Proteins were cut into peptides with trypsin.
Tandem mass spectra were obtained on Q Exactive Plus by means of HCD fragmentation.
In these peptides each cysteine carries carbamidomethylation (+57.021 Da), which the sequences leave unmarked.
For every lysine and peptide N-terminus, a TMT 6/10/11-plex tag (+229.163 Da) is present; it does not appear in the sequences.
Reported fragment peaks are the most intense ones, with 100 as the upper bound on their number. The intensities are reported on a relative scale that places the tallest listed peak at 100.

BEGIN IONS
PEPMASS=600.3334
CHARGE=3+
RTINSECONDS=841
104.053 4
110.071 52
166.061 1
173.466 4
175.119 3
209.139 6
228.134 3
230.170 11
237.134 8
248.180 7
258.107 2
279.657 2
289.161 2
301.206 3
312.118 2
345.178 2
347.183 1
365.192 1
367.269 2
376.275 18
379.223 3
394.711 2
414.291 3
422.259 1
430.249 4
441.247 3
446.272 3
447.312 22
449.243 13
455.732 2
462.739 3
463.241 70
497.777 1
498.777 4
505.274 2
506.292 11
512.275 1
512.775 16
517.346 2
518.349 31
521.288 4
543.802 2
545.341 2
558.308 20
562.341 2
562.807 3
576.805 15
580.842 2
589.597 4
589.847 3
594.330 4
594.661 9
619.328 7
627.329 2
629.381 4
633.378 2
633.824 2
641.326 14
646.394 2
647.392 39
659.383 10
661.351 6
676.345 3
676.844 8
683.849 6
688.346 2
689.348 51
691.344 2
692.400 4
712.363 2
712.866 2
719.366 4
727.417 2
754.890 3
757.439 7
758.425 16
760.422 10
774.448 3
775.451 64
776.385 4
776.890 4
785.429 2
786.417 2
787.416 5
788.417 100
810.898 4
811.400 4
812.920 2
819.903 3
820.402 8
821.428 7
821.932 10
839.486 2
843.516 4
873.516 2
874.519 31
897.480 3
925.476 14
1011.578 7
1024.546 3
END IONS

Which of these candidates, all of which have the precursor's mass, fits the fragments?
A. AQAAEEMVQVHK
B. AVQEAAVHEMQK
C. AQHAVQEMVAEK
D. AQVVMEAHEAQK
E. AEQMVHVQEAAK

The answer is E. In terms of matched b and y ions, the counts are 3 for A, 3 for B, 3 for C, 4 for D and 21 for E.

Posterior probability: 0.99
Interpreted peaks:
- 104.053: Imm-M
- 110.071: Imm-H
- 209.139: internal VH-CO
- 228.134: internal VQ
- 230.170: intact tag
- 237.134: internal VH
- 258.107: internal EQ
- 301.206: b1
- 365.192: internal HVQ
- 376.275: y1
- 379.223: y5-H2O(2+)
- 430.249: b2
- 447.312: y2
- 463.241: b6(2+)
- 497.777: y7-NH3(2+)
- 506.292: y7(2+)
- 512.775: b7(2+)
- 518.349: y3
- 558.308: b3
- 576.805: b8(2+)
- 594.330: precursor-H2O(3+)
- 594.661: precursor-NH3(3+)
- 629.381: y4-H2O
- 641.326: b9(2+)
- 647.392: y4
- 661.351: a4
- 676.844: b10(2+)
- 689.348: b4
- 712.363: b11(2+)
- 712.866: b11(2+) iso1
- 757.439: y5-H2O
- 758.425: y5-NH3
- 760.422: a5
- 775.451: y5
- 788.417: b5
- 874.519: y6
- 897.480: a6
- 925.476: b6
- 1011.578: y7
- 1024.546: b7